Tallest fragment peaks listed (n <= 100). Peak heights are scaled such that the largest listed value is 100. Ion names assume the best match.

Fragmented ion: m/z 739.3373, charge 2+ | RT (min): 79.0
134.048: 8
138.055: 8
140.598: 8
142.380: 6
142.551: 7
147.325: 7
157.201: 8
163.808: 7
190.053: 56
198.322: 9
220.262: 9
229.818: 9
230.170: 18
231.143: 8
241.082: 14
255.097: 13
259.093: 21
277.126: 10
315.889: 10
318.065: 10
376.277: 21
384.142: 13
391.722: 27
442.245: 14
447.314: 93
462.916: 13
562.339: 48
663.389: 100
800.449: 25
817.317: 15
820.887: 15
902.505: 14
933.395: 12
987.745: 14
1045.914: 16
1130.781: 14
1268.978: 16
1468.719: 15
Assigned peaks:
376.277	y1 +K[TMT6plex]
447.314	y2 +A
562.339	y3 +D
663.389	y4 +T
800.449	y5 +H
190.053	b1 +[Acetyl]-M[Oxidation]
391.722	y5-H2O++
442.245	y6-H2O++
255.097	b2-CH4SO
384.142	b3-CH4SO
241.082	internal EE-H2O
259.093	internal EE
230.170	whole tag
Best match: [Acetyl]-M[Oxidation]EEETHTDAK[TMT6plex], 0.99
Molecular formula: C57[13C]4H97N14[15N]O25S; Calculated monoisotopic mass: 1476.6605 Da; Precursor mass error: -0.3 ppm; Matched intensity: 63%; Backbone bonds with an ion: 6 of 9; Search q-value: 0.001; Source protein: Exosome complex component RRP46 (EXOSC5, Q9NQT4); Organism: Homo sapiens; Measured neutral mass: 1476.660 Da

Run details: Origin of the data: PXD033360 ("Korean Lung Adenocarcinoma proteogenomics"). Sample species: Homo sapiens. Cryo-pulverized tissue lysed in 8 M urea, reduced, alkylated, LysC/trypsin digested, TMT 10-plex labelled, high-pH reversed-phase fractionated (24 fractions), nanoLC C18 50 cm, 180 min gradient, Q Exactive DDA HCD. Conditions of this sample: material: lung tissue; clinical group: never-smoker lung adenocarcinoma without EGFR or ALK alteration; extract: tryptic peptides, high-pH reversed-phase fraction, global proteome; fraction: 14. Digestion protease: trypsin. Measured on Q Exactive (HCD).